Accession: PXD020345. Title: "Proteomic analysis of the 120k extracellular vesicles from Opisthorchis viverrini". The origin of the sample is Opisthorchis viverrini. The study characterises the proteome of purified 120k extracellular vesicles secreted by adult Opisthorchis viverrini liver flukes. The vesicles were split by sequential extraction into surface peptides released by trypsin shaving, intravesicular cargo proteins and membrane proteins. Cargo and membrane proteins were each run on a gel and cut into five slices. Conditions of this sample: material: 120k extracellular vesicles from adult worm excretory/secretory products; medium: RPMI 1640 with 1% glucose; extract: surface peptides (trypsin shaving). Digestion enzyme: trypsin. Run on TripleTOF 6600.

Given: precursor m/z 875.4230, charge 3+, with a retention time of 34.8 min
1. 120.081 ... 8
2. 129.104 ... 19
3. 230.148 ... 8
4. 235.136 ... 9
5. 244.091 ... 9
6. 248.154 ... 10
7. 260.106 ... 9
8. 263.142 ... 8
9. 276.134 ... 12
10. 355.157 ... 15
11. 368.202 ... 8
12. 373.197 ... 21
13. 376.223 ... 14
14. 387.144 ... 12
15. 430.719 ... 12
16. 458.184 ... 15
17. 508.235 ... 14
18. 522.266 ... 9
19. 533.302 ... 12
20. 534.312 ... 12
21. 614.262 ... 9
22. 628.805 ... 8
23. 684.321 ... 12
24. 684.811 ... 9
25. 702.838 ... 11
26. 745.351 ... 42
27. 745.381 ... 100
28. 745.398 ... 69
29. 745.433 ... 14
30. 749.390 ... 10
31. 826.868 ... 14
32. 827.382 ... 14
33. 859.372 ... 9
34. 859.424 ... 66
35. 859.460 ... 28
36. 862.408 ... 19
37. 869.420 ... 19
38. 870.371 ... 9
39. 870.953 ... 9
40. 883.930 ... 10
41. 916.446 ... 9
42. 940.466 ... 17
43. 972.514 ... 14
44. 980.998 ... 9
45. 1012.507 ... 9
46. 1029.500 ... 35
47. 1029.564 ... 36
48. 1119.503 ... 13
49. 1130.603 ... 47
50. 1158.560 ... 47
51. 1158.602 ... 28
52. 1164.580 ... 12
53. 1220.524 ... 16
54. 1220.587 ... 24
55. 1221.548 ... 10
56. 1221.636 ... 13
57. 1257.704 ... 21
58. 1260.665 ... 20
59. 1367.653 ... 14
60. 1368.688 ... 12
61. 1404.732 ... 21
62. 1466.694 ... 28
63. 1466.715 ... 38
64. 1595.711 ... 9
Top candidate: TKYDPEQMQVFVEGLNPDGTLSR (very strong)
Modified residues: none; Molecular formula: C114H178N30O39S; Monoisotopic mass: 2623.2588 Da; Bonds covered: 11 of 22; Precursor neutral mass: 2623.247 Da; Stretches of unproven order: T1-K2, Y3-D4, P5-Q7, M8-V10, P17-D18, G19-R23
Assigned peaks: Imm-F 120.081, b2 230.148, int(PEQ) 355.157, y7++ 373.197, b4 508.235, y5 533.302, int(PEQMQ) 614.262, b11++ 684.321, y7 745.381, b14++ 826.868, y8 859.424, b7 862.408, prec-H2O+++ 869.420, b16++ 940.466, y9 972.514, y10-NH3 1012.507, y11 1158.560, b11 1367.653, y13 1404.732, b12 1466.694, b13 1595.711